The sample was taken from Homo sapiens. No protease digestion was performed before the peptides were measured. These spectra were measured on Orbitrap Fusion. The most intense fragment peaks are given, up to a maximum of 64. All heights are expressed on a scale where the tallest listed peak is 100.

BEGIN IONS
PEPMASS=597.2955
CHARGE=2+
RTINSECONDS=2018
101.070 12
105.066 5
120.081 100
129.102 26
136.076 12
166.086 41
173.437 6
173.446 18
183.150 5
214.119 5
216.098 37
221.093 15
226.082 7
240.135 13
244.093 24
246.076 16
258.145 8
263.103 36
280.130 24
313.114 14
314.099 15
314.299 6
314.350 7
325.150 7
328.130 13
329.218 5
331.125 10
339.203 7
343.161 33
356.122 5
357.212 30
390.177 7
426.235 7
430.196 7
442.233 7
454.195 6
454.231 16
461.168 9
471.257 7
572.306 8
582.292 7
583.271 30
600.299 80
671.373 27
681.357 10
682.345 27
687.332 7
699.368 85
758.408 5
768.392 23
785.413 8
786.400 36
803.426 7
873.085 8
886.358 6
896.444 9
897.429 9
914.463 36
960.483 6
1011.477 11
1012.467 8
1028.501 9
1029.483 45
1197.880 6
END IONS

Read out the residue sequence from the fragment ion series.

Precursor m/z 597.2955, charge 2+, neutral mass 1192.576 Da.

For the b series, read from the N-terminus and start from a proton (1.007):
b2 258.145: +257.138 = a gap consistent with E + K, or R + T
b3 357.212: +99.067 = V
b4 471.257: +114.045 = N
b5 600.299: +129.042 = E
b6 699.368: +99.069 = V
b7 786.400: +87.032 = S
b8 914.463: +128.063 = Q
b9 1028.501: +114.038 = N
Interval from the last b ion to the full peptide (MH+ less H2O): 147.07 = F

Together the steps give (257.138 Da)VNEVSQNF, with each open stretch written as its mass.

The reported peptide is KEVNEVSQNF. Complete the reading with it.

KE accounts for the 257.138 gap (calc. 257.138).
Its calculated mass is 1192.572 Da, and the precursor gives 1192.576.

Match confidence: 0.99
Assigned peaks: y_1 166.09; y_2 280.13; b_2 258.15; b_3 357.21; b_4 471.26; b_5 600.30; b_6 699.37; b_7 786.40; b_8 914.46; b_9 1028.50; y_2-NH3 263.10; y_3-H2O 390.18; b_2-H2O 240.14; b_3-H2O 339.20; b_4-NH3 454.23; b_5-H2O 582.29; b_5-NH3 583.27; b_6-H2O 681.36; b_6-NH3 682.35; b_7-H2O 768.39; b_8-H2O 896.44; b_8-NH3 897.43; b_9-NH3 1011.48; a_3 329.22; a_5 572.31; a_6 671.37; a_7 758.41; internal VN 214.12; internal SQ 216.10; internal NE-H2O 226.08; internal NE 244.09; internal EVN-H2O 325.15; internal EVN 343.16; internal NEVS 430.20; internal VNEV 442.23; Imm-Q 101.07; Imm-F 120.08